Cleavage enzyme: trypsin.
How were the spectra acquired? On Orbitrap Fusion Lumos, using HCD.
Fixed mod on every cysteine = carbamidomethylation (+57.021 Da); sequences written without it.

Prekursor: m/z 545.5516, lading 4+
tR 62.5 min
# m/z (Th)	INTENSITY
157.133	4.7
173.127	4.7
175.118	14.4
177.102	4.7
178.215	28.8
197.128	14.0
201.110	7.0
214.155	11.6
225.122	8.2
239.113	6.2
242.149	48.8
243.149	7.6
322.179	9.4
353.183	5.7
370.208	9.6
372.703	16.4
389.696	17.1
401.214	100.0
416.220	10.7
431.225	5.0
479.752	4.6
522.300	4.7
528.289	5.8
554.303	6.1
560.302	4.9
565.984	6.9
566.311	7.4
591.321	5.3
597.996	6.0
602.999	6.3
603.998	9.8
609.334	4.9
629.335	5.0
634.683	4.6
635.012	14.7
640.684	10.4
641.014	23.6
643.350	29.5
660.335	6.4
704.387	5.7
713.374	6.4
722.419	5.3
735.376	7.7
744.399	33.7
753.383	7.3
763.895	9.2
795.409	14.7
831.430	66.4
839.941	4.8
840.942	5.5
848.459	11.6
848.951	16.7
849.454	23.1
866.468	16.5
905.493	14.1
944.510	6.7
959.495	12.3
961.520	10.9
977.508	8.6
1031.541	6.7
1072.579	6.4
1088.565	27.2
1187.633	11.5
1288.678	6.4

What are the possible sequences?
GAIQLGITHTVGSLSTK[GG]PER
Conf.: 0.99

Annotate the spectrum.
  175.118 y1
  201.110 y3++
  214.155 a3
  239.113 TH internal
  242.149 b3
  322.179 y4++
  353.183 b4-NH3
  370.208 b4
  372.703 y5++
  401.214 y3
  416.220 y6++
  431.225 STK[GG] internal
  522.300 b6-H2O
  603.998 y16+++
  609.334 b13-H2O++
  643.350 y4
  713.374 y12++
  744.399 y5
  763.895 y13++
  831.430 y6
  839.941 y15-H2O++
  848.951 y15++
  849.454 y15++ iso1
  905.493 y16++
  944.510 y7
  1031.541 y8
  1088.565 y9
  1187.633 y10
  1288.678 y11

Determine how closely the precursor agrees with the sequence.
m/z calculated: 545.5512. Resulting error: +0.7 ppm.